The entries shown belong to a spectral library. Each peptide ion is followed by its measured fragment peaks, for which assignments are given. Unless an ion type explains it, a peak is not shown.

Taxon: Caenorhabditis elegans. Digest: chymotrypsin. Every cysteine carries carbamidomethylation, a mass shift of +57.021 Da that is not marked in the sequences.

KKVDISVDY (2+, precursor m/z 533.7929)
136.076	53	imm Y
159.113	14	internal SV-CO
173.129	4	internal IS-CO
182.081	100	y1
187.108	16	internal SV
201.124	22	internal IS
215.103	13	internal VD
229.119	11	internal DI
257.198	16	b2
279.098	19	y2-H2O
297.109	79	y2
298.140	5	internal DIS-H2O
302.135	12	internal SVD
316.151	4	internal DIS
328.188	5	internal VDI
338.256	6	b3-H2O
343.198	4	internal KVD
356.266	14	b3
415.220	7	internal VDIS
443.298	6	a4
456.283	5	internal KVDI
471.294	21	b4
556.383	9	a5
584.378	30	b5
643.415	8	a6
653.400	14	b6-H2O
671.410	42	b6
742.484	19	a7
752.468	8	b7-H2O
770.479	22	b7
885.505	33	b8
Assignment confidence: confident, 99%

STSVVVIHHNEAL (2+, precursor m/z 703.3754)
161.092	22	a2
171.077	24	b2-H2O
189.087	29	b2
252.110	17	internal HN
258.109	100	b3-H2O
268.166	11	internal SVV-H2O
275.126	27	internal HH
286.177	15	internal SVV
347.193	9	a4
357.178	64	b4-H2O
375.188	23	b4
381.153	12	internal HNE
388.210	12	internal IHH
449.288	9	internal VVIH
452.189	10	internal HNEA
456.247	16	b5-H2O
474.257	16	b5
518.212	14	internal HHNE
583.285	70	y5
637.828	9	b12(2+)
720.343	60	y6
833.427	28	y7
932.495	50	y8
1031.563	57	y9
1130.630	14	y10
1217.667	17	y11
Assignment confidence: confident, 99%

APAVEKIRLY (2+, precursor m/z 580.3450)
136.076	3	imm Y
141.102	31	a2
143.118	5	internal AV-CO
169.097	58	b2
171.113	4	internal AV
182.081	3	y1
212.140	2	a3
222.124	7	b3-H2O
240.134	40	b3
258.145	2	internal EK
268.166	12	internal PAV
300.156	2	internal AVE
311.208	14	a4
339.203	8	b4
346.727	2	y5(2+)
397.208	7	internal PAVE
402.243	4	y6-H2O(2+)
411.248	2	y6(2+)
433.267	4	b8(2+)
434.240	2	y3-NH3
440.250	2	a5
451.267	11	y3
468.245	3	b5
487.296	2	y8-H2O(2+)
489.809	2	b9(2+)
527.331	3	internal EKIR
564.351	23	y4
692.446	47	y5
803.479	5	y6-H2O
821.489	90	y6
903.531	2	y7-NH3
920.557	78	y7
974.569	4	y8-NH3
991.594	100	y8
1070.637	2	y9-H2O
1088.648	73	y9
Assignment confidence: confident, 99%

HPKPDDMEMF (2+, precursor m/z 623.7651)
120.080	48	imm F
166.086	93	y1
213.087	11	internal PD
226.155	21	internal PK
233.096	18	internal ME-CO
235.119	43	b2
261.091	12	internal ME
297.127	41	y2
328.114	27	internal PDD
336.658	9	b6-H2O(2+)
345.204	59	b3-H2O
345.665	19	b6(2+)
411.185	22	b7(2+)
459.155	12	internal PDDM
466.702	9	b8-H2O(2+)
553.262	14	internal PKPDD
557.286	11	b5-H2O
575.294	11	b5
588.198	34	internal PDDME
672.310	26	b6-H2O
684.303	15	internal PKPDDM
690.321	22	b6
719.238	14	internal PDDMEM
803.352	23	b7-H2O
821.364	29	b7
922.407	13	a8
932.395	62	b8-H2O
950.407	100	b8
Assignment confidence: confident, 99%

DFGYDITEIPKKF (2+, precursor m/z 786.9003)
136.076	20	imm Y
215.140	10	internal IT
226.155	57	internal PK
231.098	10	internal TE
235.108	100	a2
263.103	48	b2
294.182	39	y2
320.124	28	b3
336.119	16	internal GYD
354.250	14	internal PKK
422.278	14	y3
519.330	94	y4
632.412	14	y5
1090.620	22	y9
1310.707	18	y11
Assignment confidence: confident, 99%